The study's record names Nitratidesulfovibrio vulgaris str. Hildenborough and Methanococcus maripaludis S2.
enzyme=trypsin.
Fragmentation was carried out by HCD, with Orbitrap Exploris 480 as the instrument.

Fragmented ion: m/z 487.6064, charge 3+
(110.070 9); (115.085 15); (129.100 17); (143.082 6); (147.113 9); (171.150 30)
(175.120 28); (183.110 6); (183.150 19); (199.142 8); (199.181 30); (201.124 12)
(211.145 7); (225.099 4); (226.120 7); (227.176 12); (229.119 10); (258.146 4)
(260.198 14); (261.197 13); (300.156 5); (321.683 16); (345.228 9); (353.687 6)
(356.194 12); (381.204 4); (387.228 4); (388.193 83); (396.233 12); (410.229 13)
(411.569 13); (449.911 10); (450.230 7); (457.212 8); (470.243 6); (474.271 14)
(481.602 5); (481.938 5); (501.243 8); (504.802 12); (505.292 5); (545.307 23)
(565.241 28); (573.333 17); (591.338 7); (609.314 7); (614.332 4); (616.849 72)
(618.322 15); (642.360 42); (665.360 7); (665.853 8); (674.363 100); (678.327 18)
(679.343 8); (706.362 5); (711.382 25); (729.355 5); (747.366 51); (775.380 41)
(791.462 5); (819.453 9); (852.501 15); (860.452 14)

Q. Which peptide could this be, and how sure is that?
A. LDSHRPLPAEAVR (99%)

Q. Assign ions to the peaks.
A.
imm(H) 110.070
y1 175.120
int. PL-CO 183.150
a2 201.124
int. PL 211.145
int. SH 225.099
b2 229.119
int. EAV 300.156
y6++ 321.683
y3 345.228
b6++ 353.687
int. SHR 381.204
b7++ 410.229
y11+++ 411.569
y12+++ 449.911
y4 474.271
precursor-H2O+++ 481.602
precursor-H2O+++ isotope 481.938
y9++ 504.802
y5 545.307
y10++ 573.333
b5 609.314
y11++ 616.849
y6 642.360
y12-H2O++ 665.360
y12-NH3++ 665.853
y12++ 674.363
b6 706.362
a7 791.462
b7 819.453
y8 852.501